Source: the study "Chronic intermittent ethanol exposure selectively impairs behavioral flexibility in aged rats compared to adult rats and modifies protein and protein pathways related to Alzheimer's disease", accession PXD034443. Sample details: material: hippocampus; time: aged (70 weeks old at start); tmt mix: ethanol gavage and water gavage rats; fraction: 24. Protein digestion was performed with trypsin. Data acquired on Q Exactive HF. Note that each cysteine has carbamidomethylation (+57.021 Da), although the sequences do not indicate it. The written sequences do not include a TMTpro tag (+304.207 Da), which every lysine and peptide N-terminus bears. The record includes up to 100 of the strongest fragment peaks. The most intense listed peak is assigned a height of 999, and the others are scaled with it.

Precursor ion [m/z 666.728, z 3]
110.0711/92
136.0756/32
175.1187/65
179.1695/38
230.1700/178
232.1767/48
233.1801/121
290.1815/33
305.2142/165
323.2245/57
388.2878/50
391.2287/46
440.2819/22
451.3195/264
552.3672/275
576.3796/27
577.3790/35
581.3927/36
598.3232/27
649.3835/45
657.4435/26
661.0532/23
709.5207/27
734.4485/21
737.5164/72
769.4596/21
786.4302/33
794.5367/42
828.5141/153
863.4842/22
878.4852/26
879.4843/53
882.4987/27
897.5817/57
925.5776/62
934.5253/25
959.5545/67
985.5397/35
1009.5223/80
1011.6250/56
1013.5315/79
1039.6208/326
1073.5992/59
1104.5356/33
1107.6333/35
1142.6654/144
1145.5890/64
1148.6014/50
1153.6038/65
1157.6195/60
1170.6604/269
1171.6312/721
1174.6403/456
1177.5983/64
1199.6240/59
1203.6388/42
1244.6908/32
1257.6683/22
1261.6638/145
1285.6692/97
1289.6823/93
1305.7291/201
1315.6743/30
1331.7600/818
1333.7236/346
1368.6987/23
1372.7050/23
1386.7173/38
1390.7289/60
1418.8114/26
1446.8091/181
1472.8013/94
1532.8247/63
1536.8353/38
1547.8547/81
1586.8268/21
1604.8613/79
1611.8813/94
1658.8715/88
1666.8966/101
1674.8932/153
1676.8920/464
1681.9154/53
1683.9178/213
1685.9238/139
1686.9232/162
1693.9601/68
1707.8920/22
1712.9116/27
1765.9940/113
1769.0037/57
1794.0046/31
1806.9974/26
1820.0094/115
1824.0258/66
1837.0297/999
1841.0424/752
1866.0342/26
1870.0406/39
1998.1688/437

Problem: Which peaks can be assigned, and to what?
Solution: {"y1 +K": 451.3195, "y2 +T": 552.3672, "y4 +YL": 828.5141, "y5 +M": 959.5545, "y6 +N": 1073.5992, "y8 +GM": 1261.6638, "b1 +K": 737.5164, "b2 +G": 794.5367, "b3 +M": 925.5776, "b4 +N": 1039.6208, "b5 +M": 1170.6604, "b6 +Y": 1333.7236, "b7 +L": 1446.8091, "b8 +T": 1547.8547, "a1": 709.5207, "a3": 897.5817, "a4": 1011.6250, "a5": 1142.6654, "a6": 1305.7291, "a7": 1418.8114, "parent-NH3+++": 661.0532, "parent": 1998.1688, "immonium Y": 136.0756, "tag ion": 305.2142}

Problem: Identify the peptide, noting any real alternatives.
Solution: KGMNMYLTK
Confidence: 99%

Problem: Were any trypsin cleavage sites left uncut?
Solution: The sequence shows 1: after K1.